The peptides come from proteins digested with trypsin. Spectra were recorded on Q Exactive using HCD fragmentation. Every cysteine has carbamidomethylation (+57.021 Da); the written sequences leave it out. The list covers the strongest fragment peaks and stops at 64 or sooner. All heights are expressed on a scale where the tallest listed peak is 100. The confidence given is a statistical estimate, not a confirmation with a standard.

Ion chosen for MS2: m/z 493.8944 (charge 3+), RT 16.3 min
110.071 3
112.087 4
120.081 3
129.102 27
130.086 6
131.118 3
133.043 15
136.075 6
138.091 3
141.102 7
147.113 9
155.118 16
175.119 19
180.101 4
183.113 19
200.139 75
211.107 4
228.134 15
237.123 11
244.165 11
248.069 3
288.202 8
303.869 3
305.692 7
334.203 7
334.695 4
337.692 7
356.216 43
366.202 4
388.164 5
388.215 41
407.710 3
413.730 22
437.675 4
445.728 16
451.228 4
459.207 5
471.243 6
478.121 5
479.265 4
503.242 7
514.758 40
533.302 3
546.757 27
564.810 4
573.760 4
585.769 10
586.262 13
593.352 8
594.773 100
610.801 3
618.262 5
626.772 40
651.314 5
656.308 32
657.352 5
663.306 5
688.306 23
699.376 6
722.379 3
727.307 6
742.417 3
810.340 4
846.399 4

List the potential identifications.
NLCSDDTPM[Oxidation]VRR
Estimated probability: 0.99

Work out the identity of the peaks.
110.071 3 ?
112.087 4 immonium R-NH3
120.081 3 ?
129.102 27 ?
130.086 6 ?
131.118 3 ?
133.043 15 immonium C(cam)
136.075 6 ?
138.091 3 ?
141.102 7 ?
147.113 9 ?
155.118 16 ?
175.119 19 y1
180.101 4 ?
183.113 19 ?
200.139 75 a2
211.107 4 b2-NH3
228.134 15 b2
237.123 11 ?
244.165 11 ?
248.069 3 ?
288.202 8 ?
303.869 3 ?
305.692 7 y5-CH4SO++
334.203 7 ?
334.695 4 ?
337.692 7 y5++
356.216 43 y6-CH4SO++
366.202 4 ?
388.164 5 b3
388.215 41 y6++
407.710 3 ?
413.730 22 y7-CH4SO++
437.675 4 ?
445.728 16 y7++
451.228 4 ?
459.207 5 ?
471.243 6 y8-CH4SO++
478.121 5 int CSDD
479.265 4 ?
503.242 7 y8++
514.758 40 y9-CH4SO++
533.302 3 ?
546.757 27 y9++
564.810 4 ?
573.760 4 ?
585.769 10 ?
586.262 13 ?
593.352 8 ?
594.773 100 y10-CH4SO++
610.801 3 ?
618.262 5 y10-NH3++
626.772 40 y10++
651.314 5 ?
656.308 32 ?
657.352 5 y5-NH3
663.306 5 ?
688.306 23 ?
699.376 6 ?
722.379 3 ?
727.307 6 ?
742.417 3 ?
810.340 4 ?
846.399 4 ?

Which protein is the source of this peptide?
Serine/threonine-protein phosphatase 2A 65 kDa regulatory subunit A alpha isoform (PPP2R1A, P30153), residues 172 to 183.

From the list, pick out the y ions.
y1, y5, y6, y7, y8, y9 and y10.